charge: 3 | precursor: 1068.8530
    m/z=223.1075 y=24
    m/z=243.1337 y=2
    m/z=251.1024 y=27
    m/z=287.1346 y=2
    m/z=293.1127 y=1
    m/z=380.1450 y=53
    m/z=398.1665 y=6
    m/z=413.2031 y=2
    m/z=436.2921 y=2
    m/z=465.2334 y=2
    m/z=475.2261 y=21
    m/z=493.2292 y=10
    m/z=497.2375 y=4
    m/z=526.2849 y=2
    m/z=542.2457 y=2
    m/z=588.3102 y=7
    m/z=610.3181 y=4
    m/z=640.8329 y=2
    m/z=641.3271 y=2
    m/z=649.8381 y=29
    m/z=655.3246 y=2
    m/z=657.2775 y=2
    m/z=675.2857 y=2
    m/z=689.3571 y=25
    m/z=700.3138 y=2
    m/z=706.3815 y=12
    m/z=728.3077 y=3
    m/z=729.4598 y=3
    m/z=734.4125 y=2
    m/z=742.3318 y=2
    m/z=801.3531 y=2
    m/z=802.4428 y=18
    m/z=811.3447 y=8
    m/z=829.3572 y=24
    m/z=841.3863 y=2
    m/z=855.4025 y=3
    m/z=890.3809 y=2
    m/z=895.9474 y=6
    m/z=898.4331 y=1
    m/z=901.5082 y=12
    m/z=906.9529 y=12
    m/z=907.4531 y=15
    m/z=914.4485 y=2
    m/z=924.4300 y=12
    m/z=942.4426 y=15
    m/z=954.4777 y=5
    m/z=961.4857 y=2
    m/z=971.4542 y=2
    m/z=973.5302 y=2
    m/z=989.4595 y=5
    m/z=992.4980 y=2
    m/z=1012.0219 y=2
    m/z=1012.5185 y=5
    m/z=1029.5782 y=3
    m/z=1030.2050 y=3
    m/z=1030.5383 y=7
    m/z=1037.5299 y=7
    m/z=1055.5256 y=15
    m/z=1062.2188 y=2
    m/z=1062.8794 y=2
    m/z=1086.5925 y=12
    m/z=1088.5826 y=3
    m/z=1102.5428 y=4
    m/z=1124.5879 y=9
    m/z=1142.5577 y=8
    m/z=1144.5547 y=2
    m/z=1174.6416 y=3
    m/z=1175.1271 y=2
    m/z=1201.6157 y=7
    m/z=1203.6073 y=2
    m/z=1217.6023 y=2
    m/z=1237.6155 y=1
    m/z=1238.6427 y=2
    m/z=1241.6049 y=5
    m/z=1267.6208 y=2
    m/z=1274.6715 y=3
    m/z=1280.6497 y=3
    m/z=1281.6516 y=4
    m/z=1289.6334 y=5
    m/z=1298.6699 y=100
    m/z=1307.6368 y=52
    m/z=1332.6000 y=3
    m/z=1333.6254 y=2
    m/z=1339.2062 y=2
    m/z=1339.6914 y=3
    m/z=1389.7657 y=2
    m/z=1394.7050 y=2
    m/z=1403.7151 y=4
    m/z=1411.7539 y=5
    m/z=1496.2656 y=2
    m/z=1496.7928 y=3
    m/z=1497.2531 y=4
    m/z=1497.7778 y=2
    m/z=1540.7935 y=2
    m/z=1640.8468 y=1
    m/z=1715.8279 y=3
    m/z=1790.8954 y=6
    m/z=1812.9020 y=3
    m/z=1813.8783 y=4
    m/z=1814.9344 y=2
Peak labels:
* 475.2261 = y4
* 588.3102 = y5 +I
* 689.3571 = y6 +T
* 802.4428 = y7 +I
* 901.5082 = y8 +V
* 1029.5782 = y9 +Q
* 1086.5925 = y10 +G
* 1201.6157 = y11 +D
* 1298.6699 = y12 +P
* 649.8381 = y12++
* 1411.7539 = y13 +L
* 706.3815 = y13++
* 1540.7935 = y14 +E
* 1790.8954 = y16 +SY
* 895.9474 = y16++
* 1217.6023 = y22++
* 287.1346 = y2-NH3
* 1280.6497 = y12-H2O
* 1281.6516 = y12-NH3
* 640.8329 = y12-H2O++
* 641.3271 = y12-NH3++
* 841.3863 = b8-NH3
* 380.1450 = SYE internal
* 398.1665 = PDGQ internal
* 493.2292 = SYEL internal
* 497.2375 = PDGQV internal
* 610.3181 = PDGQVI internal
Candidate sequences:
#1 (ac)-EMVRAAASSSPERSYELPDGQVITIGNER, 0.90
Modified residues: acetylation on the N-terminus
Monoisotopic mass: 3203.5517 Da
Intensity explained: 49%
Protein match: Beta-actin-like protein 2 (ACTBL2, Q562R1)
Organism: Homo sapiens

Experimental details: The sample analysed here came from Homo sapiens. Sample conditions: run type: fraction series; strain: MHCC97H; material: cells; health: hepatocellular carcinoma; method: Q Exactive, data-dependent LC-MS/MS; fraction: fraction 2. Frag. method: HCD.